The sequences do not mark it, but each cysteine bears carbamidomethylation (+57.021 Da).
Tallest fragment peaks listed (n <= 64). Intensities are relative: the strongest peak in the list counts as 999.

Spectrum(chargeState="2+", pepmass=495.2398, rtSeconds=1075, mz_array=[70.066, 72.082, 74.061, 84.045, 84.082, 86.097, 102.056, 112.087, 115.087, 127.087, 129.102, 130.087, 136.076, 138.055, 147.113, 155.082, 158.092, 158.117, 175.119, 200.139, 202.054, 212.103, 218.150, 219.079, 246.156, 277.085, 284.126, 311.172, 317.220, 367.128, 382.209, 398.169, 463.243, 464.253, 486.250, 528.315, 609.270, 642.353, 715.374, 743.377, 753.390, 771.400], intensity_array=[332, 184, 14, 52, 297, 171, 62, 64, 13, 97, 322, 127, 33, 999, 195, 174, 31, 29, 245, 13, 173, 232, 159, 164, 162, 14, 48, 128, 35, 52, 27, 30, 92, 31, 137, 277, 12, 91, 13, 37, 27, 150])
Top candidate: AM[Oxidation]ENPNVAK - 0.99
Molecular formula: C40H68N12O15S; Matched intensity: 54%; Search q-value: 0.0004
Peak labels: 147.11 y1, 218.15 y2, 317.22 y3, 528.32 y5, 642.35 y6, 771.40 y7, 219.08 b2, 129.10 y1-H2O, 130.09 y1-NH3, 200.14 y2-H2O, 753.39 y7-H2O, 155.08 b2-CH4SO, 284.13 b3-CH4SO, 398.17 b4-CH4SO, 463.24 precursor-CH4SO++, 311.17 internal PNV, 382.21 internal PNVA, 70.07 Imm-P, 72.08 Imm-V, 84.05 Imm-E-H2O, 84.08 Imm-K-NH3, 102.06 Imm-E

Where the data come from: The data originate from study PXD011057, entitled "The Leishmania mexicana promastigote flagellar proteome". The sample analysed here came from Leishmania mexicana MHOM/GT/2001/U1103. Sample details: run type: fraction series; time: promastigote stage; material: deflagellated cell bodies; extract: detergent-soluble (1% octylglucoside supernatant); fraction: gel slice 3. enzyme=trypsin. Acquisition instrument: Q Exactive.